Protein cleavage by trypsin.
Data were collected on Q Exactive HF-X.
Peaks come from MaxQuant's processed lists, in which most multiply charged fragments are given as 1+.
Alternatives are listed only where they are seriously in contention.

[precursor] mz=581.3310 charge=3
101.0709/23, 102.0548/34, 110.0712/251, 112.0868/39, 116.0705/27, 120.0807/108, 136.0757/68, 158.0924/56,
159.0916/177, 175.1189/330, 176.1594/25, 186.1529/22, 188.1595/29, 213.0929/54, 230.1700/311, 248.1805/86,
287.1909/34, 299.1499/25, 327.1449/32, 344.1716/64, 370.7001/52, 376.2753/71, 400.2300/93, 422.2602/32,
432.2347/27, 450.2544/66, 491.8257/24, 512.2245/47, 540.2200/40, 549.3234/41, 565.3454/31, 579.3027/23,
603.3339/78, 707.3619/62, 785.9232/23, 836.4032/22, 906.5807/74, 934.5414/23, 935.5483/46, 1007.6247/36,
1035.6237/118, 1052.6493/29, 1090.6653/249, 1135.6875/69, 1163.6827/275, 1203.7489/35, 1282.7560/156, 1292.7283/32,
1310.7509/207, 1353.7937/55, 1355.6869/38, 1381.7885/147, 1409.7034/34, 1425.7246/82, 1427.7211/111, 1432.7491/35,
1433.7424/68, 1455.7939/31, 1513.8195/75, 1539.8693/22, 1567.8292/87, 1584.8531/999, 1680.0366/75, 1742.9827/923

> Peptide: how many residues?
10 amino acid residues.

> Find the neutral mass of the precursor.
Mass (neutral) 1740.971 Da, computed as (m/z − 1.00728) × 3.

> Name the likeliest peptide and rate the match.
(+229.16)-GYVK(+229.16)EQFAWR
Assignment confidence: 99%

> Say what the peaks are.
175.1189	y1
432.2347	y3
579.3027	y4
707.3619	y5
836.4032	y6
1292.7283	y8
1455.7939	y9
287.1909	b1
450.2544	b2
549.3234	b3
906.5807	b4
1035.6237	b5
1163.6827	b6
1310.7509	b7
1381.7885	b8
158.0924	y1-NH3
344.1716	y2-NH3
422.2602	a2
1007.6247	a5
1135.6875	a6
1282.7560	a7
1353.7937	a8
101.0709	imm Q
102.0548	imm E
112.0868	imm R-NH3
120.0807	imm F
136.0757	imm Y
159.0916	imm W
230.1700	cleaved tag